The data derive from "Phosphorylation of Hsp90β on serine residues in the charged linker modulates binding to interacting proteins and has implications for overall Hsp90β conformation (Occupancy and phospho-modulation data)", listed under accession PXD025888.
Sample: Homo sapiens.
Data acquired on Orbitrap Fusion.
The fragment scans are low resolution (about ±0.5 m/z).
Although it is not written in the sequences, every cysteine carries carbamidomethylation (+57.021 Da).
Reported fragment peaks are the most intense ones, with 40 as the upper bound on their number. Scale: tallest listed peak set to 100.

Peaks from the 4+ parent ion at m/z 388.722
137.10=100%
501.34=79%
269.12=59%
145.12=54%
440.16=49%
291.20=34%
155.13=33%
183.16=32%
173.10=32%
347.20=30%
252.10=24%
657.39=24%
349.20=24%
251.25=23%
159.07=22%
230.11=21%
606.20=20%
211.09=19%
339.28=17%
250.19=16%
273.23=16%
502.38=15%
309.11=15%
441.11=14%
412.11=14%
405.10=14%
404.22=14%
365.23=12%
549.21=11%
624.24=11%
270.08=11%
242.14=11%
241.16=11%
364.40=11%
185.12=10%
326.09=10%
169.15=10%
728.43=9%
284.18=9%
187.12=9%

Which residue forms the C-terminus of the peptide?
Lysine, symbol K.

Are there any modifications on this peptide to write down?
Yes, it is modified: a heavy SILAC label on K15 and a heavy SILAC label on K16.

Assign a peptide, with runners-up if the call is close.
MHGGGPSVTAGVPLK[Label:13C(6)15N(2)]K[Label:13C(6)15N(2)] (99%)

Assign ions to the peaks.
* 155.13 = y1+
* 291.20 = y2+
* 404.22 = y3+
* 501.34 = y4+
* 657.39 = y6+
* 728.43 = y7+
* 269.12 = b2+
* 326.09 = b3+
* 440.16 = b5+
* 624.24 = b7+
* 137.10 = y1-H2O+
* 273.23 = y2-H2O+
* 606.20 = b7-H2O+
* 241.16 = a2+
* 412.11 = a5+
* 441.11 = b5+ iso1
* 502.38 = y4+ iso1

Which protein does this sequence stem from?
Monofunctional C1-tetrahydrofolate synthase, mitochondrial (MTHFD1L, Q6UB35), residues 749 to 764.